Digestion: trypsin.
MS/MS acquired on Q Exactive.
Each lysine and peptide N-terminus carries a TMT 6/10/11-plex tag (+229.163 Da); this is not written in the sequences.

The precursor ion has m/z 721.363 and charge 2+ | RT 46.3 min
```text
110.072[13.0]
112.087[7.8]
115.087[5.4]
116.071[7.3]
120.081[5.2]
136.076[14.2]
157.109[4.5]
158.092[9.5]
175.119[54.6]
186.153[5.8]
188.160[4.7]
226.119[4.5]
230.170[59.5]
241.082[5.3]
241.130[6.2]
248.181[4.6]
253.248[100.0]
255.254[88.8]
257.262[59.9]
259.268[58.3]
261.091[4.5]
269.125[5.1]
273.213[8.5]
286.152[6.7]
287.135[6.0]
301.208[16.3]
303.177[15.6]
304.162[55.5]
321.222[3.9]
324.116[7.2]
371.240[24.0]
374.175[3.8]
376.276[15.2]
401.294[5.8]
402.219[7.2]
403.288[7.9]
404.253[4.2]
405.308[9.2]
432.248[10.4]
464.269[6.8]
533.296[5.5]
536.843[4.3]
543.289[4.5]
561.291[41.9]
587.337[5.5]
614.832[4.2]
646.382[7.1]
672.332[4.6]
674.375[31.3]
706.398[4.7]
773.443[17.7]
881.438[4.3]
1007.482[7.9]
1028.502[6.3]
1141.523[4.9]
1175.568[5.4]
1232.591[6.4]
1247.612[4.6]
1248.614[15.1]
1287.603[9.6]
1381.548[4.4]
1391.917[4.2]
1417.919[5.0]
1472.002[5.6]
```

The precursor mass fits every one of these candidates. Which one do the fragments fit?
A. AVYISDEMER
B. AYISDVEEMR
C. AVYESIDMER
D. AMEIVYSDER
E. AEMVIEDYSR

Choose D, AMEIVYSDER.

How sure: very strong
Ion assignments:
m/z 112.09: imm(R-NH3)
m/z 136.08: imm(Y)
m/z 157.11: y1-H2O
m/z 158.09: y1-NH3
m/z 175.12: y1
m/z 230.17: intact tag
m/z 273.21: a1
m/z 286.15: y2-H2O
m/z 287.14: y2-NH3
m/z 301.21: b1
m/z 304.16: y2
m/z 374.18: internal MEI
m/z 404.25: a2
m/z 432.25: b2
m/z 533.30: a3
m/z 561.29: b3
m/z 646.38: a4
m/z 674.38: b4
m/z 773.44: b5
m/z 881.44: y7
m/z 1141.52: y9